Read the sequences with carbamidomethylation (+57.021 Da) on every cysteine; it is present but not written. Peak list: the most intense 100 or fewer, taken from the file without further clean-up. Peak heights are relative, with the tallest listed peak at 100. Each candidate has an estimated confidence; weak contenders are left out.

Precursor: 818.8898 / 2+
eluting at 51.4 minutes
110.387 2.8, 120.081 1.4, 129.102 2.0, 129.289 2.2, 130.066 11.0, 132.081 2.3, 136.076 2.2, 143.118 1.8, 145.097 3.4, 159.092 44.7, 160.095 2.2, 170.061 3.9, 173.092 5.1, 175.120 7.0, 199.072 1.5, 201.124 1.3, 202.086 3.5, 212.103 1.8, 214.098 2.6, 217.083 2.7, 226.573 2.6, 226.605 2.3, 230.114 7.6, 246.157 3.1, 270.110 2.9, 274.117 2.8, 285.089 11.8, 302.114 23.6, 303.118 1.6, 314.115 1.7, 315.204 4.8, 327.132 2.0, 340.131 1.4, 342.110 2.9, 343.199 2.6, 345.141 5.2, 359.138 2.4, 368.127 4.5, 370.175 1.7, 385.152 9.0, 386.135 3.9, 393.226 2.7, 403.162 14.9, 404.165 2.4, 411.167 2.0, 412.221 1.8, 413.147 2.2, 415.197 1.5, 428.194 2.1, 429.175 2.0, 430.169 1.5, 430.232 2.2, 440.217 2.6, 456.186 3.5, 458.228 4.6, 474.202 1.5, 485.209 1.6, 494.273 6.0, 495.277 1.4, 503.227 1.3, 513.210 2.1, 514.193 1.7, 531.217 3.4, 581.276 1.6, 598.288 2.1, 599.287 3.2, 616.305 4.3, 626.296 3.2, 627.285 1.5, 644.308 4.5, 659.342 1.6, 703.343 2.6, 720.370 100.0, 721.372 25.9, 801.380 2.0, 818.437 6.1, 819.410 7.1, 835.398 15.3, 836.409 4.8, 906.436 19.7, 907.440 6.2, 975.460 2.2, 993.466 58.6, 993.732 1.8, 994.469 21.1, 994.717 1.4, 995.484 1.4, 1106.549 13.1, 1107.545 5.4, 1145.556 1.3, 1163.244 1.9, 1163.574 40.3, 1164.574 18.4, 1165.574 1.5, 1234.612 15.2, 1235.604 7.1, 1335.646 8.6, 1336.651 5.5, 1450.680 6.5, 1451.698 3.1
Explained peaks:
mz,ion
175.120,y1 +R
246.157,y2 +A
393.226,y3 +F
494.273,y4 +T
720.370,y6 +PE
835.398,y7 +D
906.436,y8 +A
993.466,y9 +S
1106.549,y10 +L
1163.574,y11 +G
1234.612,y12 +A
1335.646,y13 +T
1450.680,y14 +D
302.114,b2 +WD
403.162,b3 +T
474.202,b4 +A
531.217,b5 +G
644.308,b6 +L
703.343,y6-NH3
975.460,y9-H2O
1145.556,y11-H2O
385.152,b3-H2O
456.186,b4-H2O
513.210,b5-H2O
626.296,b6-H2O
274.117,a2
503.227,a5
145.097,internal TA-CO
173.092,internal TA
199.072,internal DT-H2O
201.124,internal LS
212.103,internal TAG-H2O
217.083,internal DT
230.114,internal TAG
343.199,internal TAGL
345.141,internal DTAG
120.081,F immonium
159.092,W immonium
160.095,W immonium isotope
303.118,b2 isotope
404.165,b3 isotope
495.277,y4 isotope
721.372,y6 isotope
836.409,y7 isotope
907.440,y8 isotope
994.469,y9 isotope
1107.545,y10 isotope
1164.574,y11 isotope
1165.574,y11 2nd isotope
1336.651,y13 isotope
Proposed sequence: WDTAGLSADPETFAR, 0.99
Mods: none
Chemical formula: C72H105N19O25
Calculated mass: 1635.7529 Da
Measured neutral mass: 1635.765 Da

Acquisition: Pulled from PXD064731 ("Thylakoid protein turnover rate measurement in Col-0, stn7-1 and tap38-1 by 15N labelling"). The sample comes from Arabidopsis thaliana. Digestion: trypsin. Mass spectrometer: Orbitrap Exploris 240. Fragmentation method: HCD.